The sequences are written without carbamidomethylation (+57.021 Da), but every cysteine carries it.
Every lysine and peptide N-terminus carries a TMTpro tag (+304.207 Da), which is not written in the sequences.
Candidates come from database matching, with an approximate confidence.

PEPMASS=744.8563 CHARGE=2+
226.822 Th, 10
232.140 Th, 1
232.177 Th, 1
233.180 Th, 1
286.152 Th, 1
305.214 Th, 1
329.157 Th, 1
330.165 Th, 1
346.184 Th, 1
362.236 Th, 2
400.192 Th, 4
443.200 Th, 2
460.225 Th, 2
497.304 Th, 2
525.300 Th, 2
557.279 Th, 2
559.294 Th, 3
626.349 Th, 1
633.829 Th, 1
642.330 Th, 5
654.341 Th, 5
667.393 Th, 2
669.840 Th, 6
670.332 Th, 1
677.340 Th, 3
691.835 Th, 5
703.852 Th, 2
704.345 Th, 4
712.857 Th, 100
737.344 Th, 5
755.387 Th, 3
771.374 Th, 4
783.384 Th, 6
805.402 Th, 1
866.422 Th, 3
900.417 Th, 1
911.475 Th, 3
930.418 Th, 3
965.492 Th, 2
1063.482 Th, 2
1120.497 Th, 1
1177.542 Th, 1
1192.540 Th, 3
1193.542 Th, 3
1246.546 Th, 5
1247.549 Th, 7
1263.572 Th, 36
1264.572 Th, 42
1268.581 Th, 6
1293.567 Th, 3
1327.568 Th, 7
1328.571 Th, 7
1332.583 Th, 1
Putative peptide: GYEEM[+15.9949]VNNGR
Certainty: 0.90
Elemental formula: C55[13C]7H98N16[15N]2O22S
Precursor mass error: -1.3 ppm
Cleavages seen: 8 of 9
Neutral mass: 1487.698 Da
Residues whose order the peaks leave open: G9-R10
Fragment annotation: 232.140 y2+, 346.184 y3+, 460.225 y4+, 559.294 y5+, 362.236 b1+, 525.300 b2+, 654.341 b3+, 783.384 b4+, 930.418 b5+, 329.157 y3-NH3+, 443.200 y4-NH3+, 642.330 y6-CH4SO+, 771.374 y7-CH4SO+, 900.417 y8-CH4SO+, 1063.482 y9-CH4SO+, 866.422 b5-CH4SO+, 965.492 b6-CH4SO+, 497.304 a2+, 626.349 a3+, 755.387 a4+, 712.857 prec-CH4SO++, 305.214 whole tag

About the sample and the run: The peptides result from digestion with trypsin. Spectra from Orbitrap Fusion Lumos.